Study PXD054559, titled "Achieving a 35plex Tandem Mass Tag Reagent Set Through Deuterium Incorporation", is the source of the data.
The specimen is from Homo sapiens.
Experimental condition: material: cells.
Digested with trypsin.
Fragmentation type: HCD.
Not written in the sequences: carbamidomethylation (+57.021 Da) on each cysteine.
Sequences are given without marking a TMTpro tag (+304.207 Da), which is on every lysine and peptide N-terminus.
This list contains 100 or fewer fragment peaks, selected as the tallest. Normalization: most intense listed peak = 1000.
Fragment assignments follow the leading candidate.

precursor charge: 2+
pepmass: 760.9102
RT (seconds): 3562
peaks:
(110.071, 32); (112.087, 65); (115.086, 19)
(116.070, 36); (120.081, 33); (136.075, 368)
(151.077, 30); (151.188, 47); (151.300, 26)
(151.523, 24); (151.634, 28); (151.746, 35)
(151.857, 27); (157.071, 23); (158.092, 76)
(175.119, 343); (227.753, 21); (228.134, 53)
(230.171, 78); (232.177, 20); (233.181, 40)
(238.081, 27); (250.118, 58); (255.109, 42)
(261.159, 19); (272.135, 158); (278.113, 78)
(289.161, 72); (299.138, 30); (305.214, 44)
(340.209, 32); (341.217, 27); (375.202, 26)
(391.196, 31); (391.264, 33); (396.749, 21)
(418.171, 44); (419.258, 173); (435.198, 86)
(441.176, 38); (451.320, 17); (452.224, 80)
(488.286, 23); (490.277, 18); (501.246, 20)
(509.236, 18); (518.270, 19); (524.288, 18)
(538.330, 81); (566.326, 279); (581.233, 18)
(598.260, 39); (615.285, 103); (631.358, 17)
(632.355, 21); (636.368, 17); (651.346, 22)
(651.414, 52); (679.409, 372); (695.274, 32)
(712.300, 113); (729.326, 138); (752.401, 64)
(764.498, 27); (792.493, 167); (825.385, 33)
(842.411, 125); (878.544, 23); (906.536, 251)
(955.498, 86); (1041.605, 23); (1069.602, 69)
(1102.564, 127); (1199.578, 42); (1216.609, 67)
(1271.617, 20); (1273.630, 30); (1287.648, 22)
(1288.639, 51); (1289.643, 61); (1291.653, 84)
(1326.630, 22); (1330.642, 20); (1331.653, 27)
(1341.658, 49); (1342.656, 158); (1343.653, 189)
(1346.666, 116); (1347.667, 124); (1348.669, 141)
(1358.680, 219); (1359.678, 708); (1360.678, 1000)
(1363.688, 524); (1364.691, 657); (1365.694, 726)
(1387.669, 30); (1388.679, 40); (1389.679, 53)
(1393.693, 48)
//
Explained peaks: 175.119: y1, 289.161: y2, 452.224: y3, 615.285: y4, 729.326: y5, 842.411: y6, 955.498: y7, 1102.564: y8, 419.258: b1, 566.326: b2, 679.409: b3, 792.493: b4, 906.536: b5, 1069.602: b6, 158.092: y1-NH3, 272.135: y2-NH3, 435.198: y3-NH3, 598.260: y4-NH3, 712.300: y5-NH3, 825.385: y6-NH3, 391.264: a1, 538.330: a2, 651.414: a3, 764.498: a4, 878.544: a5, 1041.605: a6, 752.401: parent-NH3 2+, 341.217: int. LIN, 391.196: int. INY, 441.176: int. NYY, 488.286: int. FLIN, 112.087: immonium R-NH3, 120.081: immonium F, 136.075: immonium Y, 305.214: cleaved tag
Best candidate: NFLINYYNR
Confidence: near certain, 99%
Precursor error: -3.3 ppm; Backbone bonds with an ion: 8 of 8; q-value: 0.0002; Protein: Sorting nexin-5 (SNX5, Q9Y5X3); Position in protein: 214-222; Measured neutral mass: 1519.806 Da; Order taken from the database: none